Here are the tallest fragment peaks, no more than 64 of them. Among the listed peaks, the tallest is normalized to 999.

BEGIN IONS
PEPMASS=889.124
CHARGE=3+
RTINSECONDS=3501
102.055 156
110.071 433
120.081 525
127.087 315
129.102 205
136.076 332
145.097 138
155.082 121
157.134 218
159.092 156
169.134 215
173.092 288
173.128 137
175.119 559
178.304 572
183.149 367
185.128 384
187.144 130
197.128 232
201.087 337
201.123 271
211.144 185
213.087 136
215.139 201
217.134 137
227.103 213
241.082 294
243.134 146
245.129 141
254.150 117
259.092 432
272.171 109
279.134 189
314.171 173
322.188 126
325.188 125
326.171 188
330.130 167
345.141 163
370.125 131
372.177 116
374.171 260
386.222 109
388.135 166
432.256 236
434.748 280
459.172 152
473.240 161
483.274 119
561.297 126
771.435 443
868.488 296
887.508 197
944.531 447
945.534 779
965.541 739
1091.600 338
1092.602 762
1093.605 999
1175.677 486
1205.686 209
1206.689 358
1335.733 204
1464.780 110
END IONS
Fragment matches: y1+ 175.119 | y4+ 432.256 | y5+ 561.297 | y7+ 771.435 | y7++ 386.222 | y8+ 868.488 | y8++ 434.748 | y9+ 965.541 | y9++ 483.274 | y11+ 1175.677 | b2+ 173.092 | b4+ 345.141 | b2-H2O+ 155.082 | a2+ 145.097 | internal-DLP 326.171 | internal-PFE 374.171 | internal-DLPF 473.240 | immonium E 102.055 | immonium F 120.081
ID: TAGDLPFEVANM(ox)VEPLPPPIEGTVR
Confidence: highly likely
Alternative assignments: TAGDLP(ox)FEVANMVEPLPPPIEGTVR (less likely)
Source protein: Alpha-2-macroglobulin (a2m, S6DEP8)
Measured neutral mass: 2664.350 Da
Order not fixed by the main ion series: T1-A2, G3-D4, L5-E14, P15-L16, P19-I20, G22-V24

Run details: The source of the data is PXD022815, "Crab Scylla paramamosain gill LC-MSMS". The sample comes from Scylla paramamosain. Digestion of the proteins employed trypsin. Spectra were recorded on Orbitrap Fusion Lumos using HCD fragmentation.